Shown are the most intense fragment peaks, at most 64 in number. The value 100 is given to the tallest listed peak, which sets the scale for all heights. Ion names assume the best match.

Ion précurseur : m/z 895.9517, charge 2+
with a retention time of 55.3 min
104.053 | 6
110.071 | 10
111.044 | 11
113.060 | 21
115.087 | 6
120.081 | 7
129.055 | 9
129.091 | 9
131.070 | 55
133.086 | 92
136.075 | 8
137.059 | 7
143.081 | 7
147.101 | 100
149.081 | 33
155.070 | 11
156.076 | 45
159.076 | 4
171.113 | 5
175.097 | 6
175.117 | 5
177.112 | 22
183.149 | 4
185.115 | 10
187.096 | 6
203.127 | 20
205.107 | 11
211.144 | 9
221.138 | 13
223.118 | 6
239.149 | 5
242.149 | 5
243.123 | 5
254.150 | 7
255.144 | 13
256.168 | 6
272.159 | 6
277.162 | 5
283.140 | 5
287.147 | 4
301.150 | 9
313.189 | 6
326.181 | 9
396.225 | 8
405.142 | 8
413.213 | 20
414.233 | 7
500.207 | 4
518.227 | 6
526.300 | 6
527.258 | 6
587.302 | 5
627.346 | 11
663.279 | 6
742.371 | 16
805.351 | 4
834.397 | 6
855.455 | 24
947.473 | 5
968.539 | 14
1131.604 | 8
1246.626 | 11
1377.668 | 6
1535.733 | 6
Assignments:
156.076 y1 +H
255.144 y2 +V
326.181 y3 +A
413.213 y4 +S
526.300 y5 +I
627.346 y6 +T
742.371 y7 +D
855.455 y8 +I
968.539 y9 +I
1131.604 y10 +Y
1246.626 y11 +D
1377.668 y12 +M
1535.733 y14 +GT
143.081 b2 +AA
256.168 b3 +I
313.189 b4 +G
414.233 b5 +T
396.225 b5-H2O
527.258 b6-H2O
805.351 b8-H2O
115.087 a2
242.149 internal AIG
254.150 internal IGT-H2O
272.159 internal IGT
405.142 internal GTMD
104.053 Imm-M
110.071 Imm-H
136.075 Imm-Y
Candidate: AAIGTMDYIIDTISAVH
Estimated confidence: very high
Modifications: none
Chemical formula: C79H127N19O26S
Organism: Arabidopsis thaliana
Neutral mass: 1789.889 Da
Cleavage: one end was not made by the enzyme
Order taken from the database: none

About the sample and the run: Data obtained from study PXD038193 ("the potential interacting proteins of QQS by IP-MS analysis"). The sample was prepared from Arabidopsis thaliana. Sample details: material: anthers; time: flower stage 12-15; genotype: wild type; extract: anti-FLAG immunoprecipitation. Digestion protease: trypsin. Spectra were recorded on LTQ using HCD fragmentation.